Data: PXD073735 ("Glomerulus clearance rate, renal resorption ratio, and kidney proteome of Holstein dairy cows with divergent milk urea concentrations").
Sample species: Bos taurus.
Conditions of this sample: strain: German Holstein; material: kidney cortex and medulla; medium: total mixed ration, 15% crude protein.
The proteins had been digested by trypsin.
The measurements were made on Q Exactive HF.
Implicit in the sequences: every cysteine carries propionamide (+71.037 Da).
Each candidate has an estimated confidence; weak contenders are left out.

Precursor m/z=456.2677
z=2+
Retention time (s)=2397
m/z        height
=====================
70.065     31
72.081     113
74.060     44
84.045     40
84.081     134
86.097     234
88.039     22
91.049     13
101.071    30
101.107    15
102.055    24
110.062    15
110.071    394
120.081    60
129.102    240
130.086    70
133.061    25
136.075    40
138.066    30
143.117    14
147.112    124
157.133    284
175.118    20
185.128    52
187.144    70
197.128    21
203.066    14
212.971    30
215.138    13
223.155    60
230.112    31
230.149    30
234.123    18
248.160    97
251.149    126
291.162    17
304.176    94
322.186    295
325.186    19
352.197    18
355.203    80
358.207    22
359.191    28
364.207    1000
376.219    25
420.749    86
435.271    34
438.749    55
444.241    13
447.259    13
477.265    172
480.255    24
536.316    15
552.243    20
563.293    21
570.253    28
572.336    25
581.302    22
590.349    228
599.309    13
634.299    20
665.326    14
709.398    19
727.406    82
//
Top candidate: ALHLTQTK (near certain, 99%)
Elemental formula: C40H70N12O12
Cleavages seen: 7 of 7
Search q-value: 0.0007
Protein's organism: Bos taurus
Observed mass: 910.521 Da
Order taken from the database: none
Assignments: [(74.060, "imm. T"), (84.045, "imm. Q-NH3"), (84.081, "imm. K-NH3"), (86.097, "imm. L/I"), (101.071, "imm. Q"), (101.107, "imm. K"), (110.071, "imm. H"), (129.102, "y1-H2O"), (130.086, "y1-NH3"), (147.112, "y1"), (157.133, "a2"), (185.128, "b2"), (187.144, "LT-CO internal"), (197.128, "LT-H2O internal"), (215.138, "LT internal"), (223.155, "LH-CO internal"), (230.112, "TQ internal"), (230.149, "y2-H2O"), (248.160, "y2"), (251.149, "LH internal"), (304.176, "b3-H2O"), (322.186, "b3"), (352.197, "HLT internal"), (355.203, "y6-H2O 2+"), (358.207, "y3-H2O"), (359.191, "y3-NH3"), (364.207, "y6 2+"), (376.219, "y3"), (420.749, "y7 2+"), (435.271, "b4"), (444.241, "LTQT internal"), (447.259, "precursor-H2O 2+"), (477.265, "y4"), (480.255, "HLTQ internal"), (536.316, "b5"), (572.336, "y5-H2O"), (590.349, "y5"), (709.398, "y6-H2O"), (727.406, "y6")]